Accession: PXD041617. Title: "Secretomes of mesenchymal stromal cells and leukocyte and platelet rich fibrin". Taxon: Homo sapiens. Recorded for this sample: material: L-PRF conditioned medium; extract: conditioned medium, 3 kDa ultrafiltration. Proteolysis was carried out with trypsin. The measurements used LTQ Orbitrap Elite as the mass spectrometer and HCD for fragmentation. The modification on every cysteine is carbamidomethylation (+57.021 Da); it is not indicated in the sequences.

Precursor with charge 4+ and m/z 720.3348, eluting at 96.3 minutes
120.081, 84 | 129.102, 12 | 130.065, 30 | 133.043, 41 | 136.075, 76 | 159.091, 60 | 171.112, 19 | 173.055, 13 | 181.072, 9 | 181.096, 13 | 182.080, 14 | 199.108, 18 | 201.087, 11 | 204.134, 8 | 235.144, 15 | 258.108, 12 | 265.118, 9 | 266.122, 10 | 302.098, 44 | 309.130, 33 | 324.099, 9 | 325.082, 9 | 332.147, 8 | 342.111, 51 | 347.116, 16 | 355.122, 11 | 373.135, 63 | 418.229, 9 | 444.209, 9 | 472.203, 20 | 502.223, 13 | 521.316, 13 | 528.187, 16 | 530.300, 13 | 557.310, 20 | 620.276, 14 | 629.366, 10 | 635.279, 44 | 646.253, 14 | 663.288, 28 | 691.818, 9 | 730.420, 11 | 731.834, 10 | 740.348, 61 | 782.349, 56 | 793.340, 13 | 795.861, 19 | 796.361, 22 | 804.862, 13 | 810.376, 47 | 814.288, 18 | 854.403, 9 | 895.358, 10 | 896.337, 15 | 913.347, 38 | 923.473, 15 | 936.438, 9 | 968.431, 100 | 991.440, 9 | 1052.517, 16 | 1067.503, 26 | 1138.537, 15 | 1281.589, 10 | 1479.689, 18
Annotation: 521.316: y4 | 923.473: y7 | 1052.517: y8 | 1281.589: y10 | 691.818: y11^2 | 1479.689: y12 | 740.348: y12^2 | 804.862: y13^2 | 854.403: y14^2 | 782.349: y19^3 | 181.072: b1 | 309.130: b2 | 663.288: b5 | 332.147: b5^2 | 129.102: y1-H2O | 731.834: y12-NH3^2 | 795.861: y13-H2O^2 | 796.361: y13-NH3^2 | 646.253: b5-NH3 | 793.340: b6-NH3 | 991.440: b8-NH3 | 472.203: int(NDEI) | 120.081: F immonium | 133.043: C(cam) immonium | 136.075: Y immonium
First choice: [Carbamyl]-HQPQEFPTYVEPTNDEICEAFRK
Probability correct: 0.85
Modified residues: carbamylation on the N-terminus; Mass error: +2.5 ppm; Explained intensity: 41%; Measured neutral mass: 2877.310 Da; Residues the ladder does not order: P3-Q4, F6-Y9, N14-D15, I17-E19, A20-K23